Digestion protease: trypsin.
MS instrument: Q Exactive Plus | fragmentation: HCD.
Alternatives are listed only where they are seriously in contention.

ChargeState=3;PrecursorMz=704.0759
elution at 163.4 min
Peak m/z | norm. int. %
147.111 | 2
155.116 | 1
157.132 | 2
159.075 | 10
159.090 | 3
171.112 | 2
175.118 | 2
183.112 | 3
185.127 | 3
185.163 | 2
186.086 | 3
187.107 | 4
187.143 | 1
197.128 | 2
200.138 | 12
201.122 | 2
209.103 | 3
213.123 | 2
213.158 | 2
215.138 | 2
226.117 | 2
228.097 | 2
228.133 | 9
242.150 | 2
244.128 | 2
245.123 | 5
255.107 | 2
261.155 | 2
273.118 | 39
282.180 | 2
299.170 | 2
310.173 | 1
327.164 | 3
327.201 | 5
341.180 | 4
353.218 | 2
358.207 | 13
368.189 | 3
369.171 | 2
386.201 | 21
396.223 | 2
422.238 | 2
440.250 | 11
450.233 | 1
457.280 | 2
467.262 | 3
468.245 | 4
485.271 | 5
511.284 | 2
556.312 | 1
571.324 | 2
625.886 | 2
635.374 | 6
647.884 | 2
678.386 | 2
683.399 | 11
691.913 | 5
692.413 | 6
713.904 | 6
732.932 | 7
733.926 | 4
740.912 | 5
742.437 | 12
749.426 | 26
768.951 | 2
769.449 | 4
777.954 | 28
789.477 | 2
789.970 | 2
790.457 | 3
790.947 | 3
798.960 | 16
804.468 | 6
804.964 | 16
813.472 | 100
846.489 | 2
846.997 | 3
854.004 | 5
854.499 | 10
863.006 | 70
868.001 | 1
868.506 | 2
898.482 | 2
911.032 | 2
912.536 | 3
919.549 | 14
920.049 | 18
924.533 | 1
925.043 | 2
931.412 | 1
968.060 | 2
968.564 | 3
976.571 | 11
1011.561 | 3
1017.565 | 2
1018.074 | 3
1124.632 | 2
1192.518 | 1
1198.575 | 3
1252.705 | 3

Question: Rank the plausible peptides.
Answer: SANLVAATLGAILNRLRDNK [99%]

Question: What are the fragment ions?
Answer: 147.111 (y1); 157.132 (AI-CO internal); 159.075 (b2); 171.112 (VA internal); 185.127 (AI internal); 185.163 (LV-CO internal); 186.086 (AN internal); 187.143 (TL-CO internal); 197.128 (TL-H2O internal); 200.138 (NL-CO internal); 213.158 (LV internal); 215.138 (TL internal); 228.133 (NL internal); 242.150 (VAA internal); 244.128 (y2-NH3); 245.123 (a3); 255.107 (b3-H2O); 261.155 (y2); 273.118 (b3); 299.170 (ANL internal); 327.201 (NLV internal); 358.207 (a4); 368.189 (b4-H2O); 369.171 (b4-NH3); 386.201 (b4); 467.262 (b5-H2O); 468.245 (b5-NH3); 485.271 (b5); 556.312 (b6); 635.374 (y11 2+); 683.399 (y12-NH3 2+); 691.913 (y12 2+); 692.413 (y12 2+ iso1); 733.926 (y13-NH3 2+); 742.437 (y13 2+); 768.951 (y14-H2O 2+); 769.449 (y14-NH3 2+); 777.954 (y14 2+); 789.970 (b16 2+); 804.468 (y15-H2O 2+); 804.964 (y15-NH3 2+); 813.472 (y15 2+); 854.004 (y16-H2O 2+); 854.499 (y16-NH3 2+); 863.006 (y16 2+); 911.032 (y17-NH3 2+); 919.549 (y17 2+); 920.049 (y17 2+ iso1); 968.060 (y18-NH3 2+); 968.564 (y18-NH3 2+ iso1); 976.571 (y18 2+); 1011.561 (y8-NH3); 1252.705 (y11-NH3)

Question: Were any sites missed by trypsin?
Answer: 2 (after R15 and R17).

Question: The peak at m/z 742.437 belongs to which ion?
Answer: m/z 742.437 is labelled y13 2+, which refers to the last 13 residues (TLGAILNRLRDNK), charge 2+.